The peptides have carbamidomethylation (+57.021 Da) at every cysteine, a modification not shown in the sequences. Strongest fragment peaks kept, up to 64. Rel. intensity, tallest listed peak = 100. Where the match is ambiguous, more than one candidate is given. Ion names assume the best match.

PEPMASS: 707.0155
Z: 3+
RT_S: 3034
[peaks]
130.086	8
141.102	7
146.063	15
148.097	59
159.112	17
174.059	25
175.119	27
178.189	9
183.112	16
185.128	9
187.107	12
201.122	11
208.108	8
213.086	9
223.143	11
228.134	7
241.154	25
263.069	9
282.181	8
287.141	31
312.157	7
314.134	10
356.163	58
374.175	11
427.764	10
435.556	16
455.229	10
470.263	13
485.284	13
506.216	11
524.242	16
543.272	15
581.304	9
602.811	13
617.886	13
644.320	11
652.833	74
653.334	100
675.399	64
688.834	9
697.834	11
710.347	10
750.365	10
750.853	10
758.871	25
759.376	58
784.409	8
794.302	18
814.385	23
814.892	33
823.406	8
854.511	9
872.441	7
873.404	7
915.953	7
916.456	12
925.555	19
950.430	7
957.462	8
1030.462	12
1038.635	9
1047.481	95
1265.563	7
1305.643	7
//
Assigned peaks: y1 at 175.119, internal PDT at 314.134, internal PDTK(me2) at 470.263, y4 at 506.216, y9^2 at 524.242, y11-NH3^2 at 644.320, y11^2 at 652.833, y11^2+i at 653.334, y12^2 at 710.347, y13-NH3^2 at 750.365, y13^2 at 758.871, y7 at 794.302, y14-NH3^2 at 814.385, y14-NH3^2+i at 814.892, y15^2 at 872.441, b16^2 at 915.953, b8 at 916.456, y8 at 950.430, y9-NH3 at 1030.462, y9 at 1047.481
Suggested sequence: (me2)-M(ox)LSVQPDTK(me2)PK(me2)GCAGCNR
Confidence: 90%
Matched intensity: 43%
Bonds covered: 11 of 17
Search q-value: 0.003
Residues whose order the peaks leave open: M1-S3, V4-Q5, G12-A14, G15-C16

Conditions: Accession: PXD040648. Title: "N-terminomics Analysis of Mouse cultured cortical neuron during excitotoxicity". The sample was taken from Mus musculus. Sample details: strain: C57BL/6; material: primary cortical neurons (embryonic, 7 days in vitro); medium: neurobasal medium with B27; extract: N-terminal peptide enrichment (TAILS); fraction: fraction 1. The digestion used trypsin. Run on LTQ Orbitrap, fragmented with HCD.